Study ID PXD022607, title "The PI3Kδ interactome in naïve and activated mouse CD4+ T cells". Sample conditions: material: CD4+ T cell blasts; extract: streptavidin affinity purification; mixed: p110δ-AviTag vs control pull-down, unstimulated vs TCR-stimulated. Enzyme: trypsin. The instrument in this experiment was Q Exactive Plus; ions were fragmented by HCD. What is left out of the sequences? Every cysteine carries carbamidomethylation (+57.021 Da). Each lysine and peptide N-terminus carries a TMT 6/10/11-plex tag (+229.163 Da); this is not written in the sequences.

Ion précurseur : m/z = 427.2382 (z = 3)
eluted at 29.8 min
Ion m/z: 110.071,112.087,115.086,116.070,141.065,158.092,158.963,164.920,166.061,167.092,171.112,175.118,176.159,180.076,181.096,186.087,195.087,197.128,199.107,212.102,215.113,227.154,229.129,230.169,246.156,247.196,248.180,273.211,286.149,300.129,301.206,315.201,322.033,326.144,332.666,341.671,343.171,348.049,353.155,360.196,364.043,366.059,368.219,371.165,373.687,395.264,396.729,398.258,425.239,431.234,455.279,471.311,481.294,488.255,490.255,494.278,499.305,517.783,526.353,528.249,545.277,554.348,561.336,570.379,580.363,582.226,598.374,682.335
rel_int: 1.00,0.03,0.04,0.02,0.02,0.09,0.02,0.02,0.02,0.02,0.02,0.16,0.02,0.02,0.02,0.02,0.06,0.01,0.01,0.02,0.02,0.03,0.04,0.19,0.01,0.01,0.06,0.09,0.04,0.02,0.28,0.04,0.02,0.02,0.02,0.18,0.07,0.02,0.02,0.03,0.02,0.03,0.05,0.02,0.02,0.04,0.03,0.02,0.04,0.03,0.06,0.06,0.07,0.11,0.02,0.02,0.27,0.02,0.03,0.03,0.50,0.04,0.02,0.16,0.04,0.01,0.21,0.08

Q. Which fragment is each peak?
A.
imm. H	110.071
imm. R-17	112.087
y1-17	158.092
internal-HG-28	167.092
internal-PT-28	171.112
y1	175.118
internal-PT-18	181.096
internal-GGA	186.087
internal-HG	195.087
internal-PT	199.107
y2-17	229.129
cleaved tag	230.169
y2	246.156
a1	273.211
y3-17	286.149
b1	301.206
y8(2+)	341.671
y4-17	343.171
y4	360.196
b5(2+)	368.219
b6(2+)	396.729
b2	398.258
b7(2+)	425.239
y5	431.234
a3	471.311
b3-18	481.294
y6	488.255
y11(2+)	490.255
b3	499.305
b10(2+)	517.783
y7-17	528.249
y7	545.277
a4	570.379
b4-18	580.363
b4	598.374
y8	682.335

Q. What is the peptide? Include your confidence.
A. APTVHGGAGGAR
Posterior probability: 99%